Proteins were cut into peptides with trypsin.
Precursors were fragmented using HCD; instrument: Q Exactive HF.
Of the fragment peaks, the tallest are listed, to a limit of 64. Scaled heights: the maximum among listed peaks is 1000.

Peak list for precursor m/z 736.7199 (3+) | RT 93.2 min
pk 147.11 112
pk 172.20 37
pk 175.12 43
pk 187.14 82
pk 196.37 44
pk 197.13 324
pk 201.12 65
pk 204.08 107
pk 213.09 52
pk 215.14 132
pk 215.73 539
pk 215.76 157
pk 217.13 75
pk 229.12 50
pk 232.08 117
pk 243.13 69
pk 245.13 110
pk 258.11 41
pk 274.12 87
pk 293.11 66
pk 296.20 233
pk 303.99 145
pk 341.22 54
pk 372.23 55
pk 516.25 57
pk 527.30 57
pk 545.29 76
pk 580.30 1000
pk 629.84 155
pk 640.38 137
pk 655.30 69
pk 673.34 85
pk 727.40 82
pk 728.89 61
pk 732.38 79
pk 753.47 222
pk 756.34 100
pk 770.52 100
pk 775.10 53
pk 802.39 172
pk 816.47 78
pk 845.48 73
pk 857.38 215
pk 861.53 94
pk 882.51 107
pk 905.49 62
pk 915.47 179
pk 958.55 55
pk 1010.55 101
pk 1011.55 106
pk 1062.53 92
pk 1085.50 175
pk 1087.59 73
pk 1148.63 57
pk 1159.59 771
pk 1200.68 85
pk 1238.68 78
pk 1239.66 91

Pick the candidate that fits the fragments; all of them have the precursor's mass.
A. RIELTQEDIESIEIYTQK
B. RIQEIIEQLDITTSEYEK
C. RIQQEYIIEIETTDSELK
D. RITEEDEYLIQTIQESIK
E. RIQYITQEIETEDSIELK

B, that is, RIQEIIEQLDITTSEYEK.

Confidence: confident
Peak labels:
ion	m/z
y1+	147.11
b4+	527.30
b5+	640.38
y5+	655.30
b6+	753.47
y6+	756.34
y7+	857.38
b7+	882.51
b8+	1010.55
b8+ 13C	1011.55
y9+	1085.50
b10+	1238.68